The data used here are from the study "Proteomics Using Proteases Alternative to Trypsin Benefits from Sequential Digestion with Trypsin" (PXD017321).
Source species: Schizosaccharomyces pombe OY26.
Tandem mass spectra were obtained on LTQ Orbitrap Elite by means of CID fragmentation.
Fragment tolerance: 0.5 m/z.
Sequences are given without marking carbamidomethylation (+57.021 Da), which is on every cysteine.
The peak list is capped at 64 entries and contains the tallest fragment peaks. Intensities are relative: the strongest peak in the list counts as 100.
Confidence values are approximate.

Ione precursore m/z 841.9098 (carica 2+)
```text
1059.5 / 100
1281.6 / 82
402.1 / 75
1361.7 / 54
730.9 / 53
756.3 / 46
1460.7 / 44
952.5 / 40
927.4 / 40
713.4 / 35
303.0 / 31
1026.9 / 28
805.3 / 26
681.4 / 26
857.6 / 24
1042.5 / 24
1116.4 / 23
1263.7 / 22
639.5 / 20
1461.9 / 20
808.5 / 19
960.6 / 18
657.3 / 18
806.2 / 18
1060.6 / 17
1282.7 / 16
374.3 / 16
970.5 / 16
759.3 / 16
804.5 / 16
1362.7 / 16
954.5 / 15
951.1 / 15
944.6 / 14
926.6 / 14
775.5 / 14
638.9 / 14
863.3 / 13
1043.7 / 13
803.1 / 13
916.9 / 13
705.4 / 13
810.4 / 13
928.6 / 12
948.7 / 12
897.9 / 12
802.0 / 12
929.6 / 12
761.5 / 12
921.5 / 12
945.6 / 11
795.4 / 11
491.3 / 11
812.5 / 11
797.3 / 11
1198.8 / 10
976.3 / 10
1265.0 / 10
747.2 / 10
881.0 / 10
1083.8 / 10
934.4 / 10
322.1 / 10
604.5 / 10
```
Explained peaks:
322.1,y3+
713.4,y6+
927.4,y8+
1281.6,y12+
303.0,b2+
402.1,b3+
657.3,b6+
756.3,b7+
970.5,b9+
1361.7,b12+
1460.7,b13+
952.5,b9-H2O+
374.3,a3+
928.6,y8+ isotope
1282.7,y12+ isotope
Proposed sequence: [+42.0106]-MEVPSAVTLNNYVGF
ID confidence: almost certain, 99%
Competing matches: n/a
PTMs: acetylation on the N-terminus; Error: +1.7 ppm; Explained intensity: 38%; Bond coverage: 7 of 14; Source protein: Septin homolog spn2 (spn2, Q09116); Position in protein: 1-15; Species: Schizosaccharomyces pombe